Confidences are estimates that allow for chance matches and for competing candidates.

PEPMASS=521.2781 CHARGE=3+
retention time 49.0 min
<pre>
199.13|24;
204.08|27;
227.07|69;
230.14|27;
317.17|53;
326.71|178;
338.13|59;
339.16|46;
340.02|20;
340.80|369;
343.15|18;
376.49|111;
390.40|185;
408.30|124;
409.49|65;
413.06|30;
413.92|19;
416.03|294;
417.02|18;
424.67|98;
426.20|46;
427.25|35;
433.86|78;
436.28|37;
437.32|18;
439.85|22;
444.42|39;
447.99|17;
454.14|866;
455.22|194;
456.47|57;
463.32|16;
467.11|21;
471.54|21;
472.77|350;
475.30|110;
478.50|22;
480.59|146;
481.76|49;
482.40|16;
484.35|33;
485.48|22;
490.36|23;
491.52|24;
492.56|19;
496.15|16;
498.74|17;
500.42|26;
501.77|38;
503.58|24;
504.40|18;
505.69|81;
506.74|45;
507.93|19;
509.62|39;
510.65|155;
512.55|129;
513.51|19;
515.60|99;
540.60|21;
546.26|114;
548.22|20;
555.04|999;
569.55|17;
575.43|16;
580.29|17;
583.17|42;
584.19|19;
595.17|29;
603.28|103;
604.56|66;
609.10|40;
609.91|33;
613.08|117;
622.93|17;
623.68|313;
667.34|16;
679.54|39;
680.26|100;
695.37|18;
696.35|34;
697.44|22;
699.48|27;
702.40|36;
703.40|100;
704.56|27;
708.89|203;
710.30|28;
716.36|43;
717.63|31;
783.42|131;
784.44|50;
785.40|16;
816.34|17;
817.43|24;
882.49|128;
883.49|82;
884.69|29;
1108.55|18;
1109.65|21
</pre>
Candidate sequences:
- [TMT6plex]-SHPEVSIEHLGQ (secure, 99%)
Calculated mass: 1560.8099 Da | Error: +1.6 ppm | Intensity explained: 52% | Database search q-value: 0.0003 | Taxon: Homo sapiens | Observed mass: 1560.812 Da | Specificity: one end was not made by the enzyme | Order not shown by the fragments: S1-E4, E8-L10
Explained peaks: y2 at 204.08, b4^2+ at 340.80, b5^2+ at 390.40, y11^3+ or b9^3+ at 416.03, b6-H2O^2+ at 424.67, a2 at 426.20, y4 or b2 at 454.14, b11^3+ at 472.77, b7^2+ at 490.36, y10^2+ or b8^2+ at 555.04, y5 at 583.17, y5 isotope at 584.19, y11^2+ or b9^2+ at 623.68, b4 at 680.26, y6 at 696.35, y7 at 783.42, y7 isotope at 784.44, y8 at 882.49, y8 isotope at 883.49

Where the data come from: Sample organism: Homo sapiens. Enzyme: trypsin. How were the spectra acquired? On Orbitrap Fusion Lumos, using CID. MS2 resolution: low (0.5 m/z tolerance).